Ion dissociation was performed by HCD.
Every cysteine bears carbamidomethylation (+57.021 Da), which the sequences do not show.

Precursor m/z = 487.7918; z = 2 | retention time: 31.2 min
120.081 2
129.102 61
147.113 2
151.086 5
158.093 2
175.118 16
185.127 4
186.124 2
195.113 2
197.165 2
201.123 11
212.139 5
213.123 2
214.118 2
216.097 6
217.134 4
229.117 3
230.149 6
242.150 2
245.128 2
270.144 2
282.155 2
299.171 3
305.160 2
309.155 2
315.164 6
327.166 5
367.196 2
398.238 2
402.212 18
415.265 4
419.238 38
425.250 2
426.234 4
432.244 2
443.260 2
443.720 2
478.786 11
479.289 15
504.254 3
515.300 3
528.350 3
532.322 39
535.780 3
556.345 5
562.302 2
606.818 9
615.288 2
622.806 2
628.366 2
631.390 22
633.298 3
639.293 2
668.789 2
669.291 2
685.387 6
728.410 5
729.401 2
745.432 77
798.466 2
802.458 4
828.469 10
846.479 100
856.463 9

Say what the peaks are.
175.118 (y1 +R), 419.238 (y3 +PF), 532.322 (y4 +L), 631.390 (y5 +V), 745.432 (y6 +N), 846.479 (y7 +T), 230.149 (b2 +KT), 443.260 (b4 +NV), 556.345 (b5 +L), 158.093 (y1-NH3), 305.160 (y2-NH3), 402.212 (y3-NH3), 515.300 (y4-NH3), 728.410 (y6-NH3), 828.469 (y7-H2O), 212.139 (b2-H2O), 213.123 (b2-NH3), 327.166 (b3-NH3), 425.250 (b4-H2O), 426.234 (b4-NH3), 415.265 (a4), 528.350 (a5), 478.786 (prec-H2O++), 186.124 (internal-NV-CO), 214.118 (internal-NV), 216.097 (internal-TN), 217.134 (internal-PF-CO), 245.128 (internal-PF), 315.164 (internal-TNV), 120.081 (imm(F))

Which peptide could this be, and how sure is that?
KTNVLPFR 0.99

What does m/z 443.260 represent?
The peak at m/z 443.260 is assigned to b4, which represents the first 4 residues (KTNV), charge 1+.

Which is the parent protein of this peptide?
DNA-directed RNA polymerase II subunit GRINL1A (POLR2M, P0CAP2), residues 250 to 257.

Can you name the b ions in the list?
b2, b4 and b5.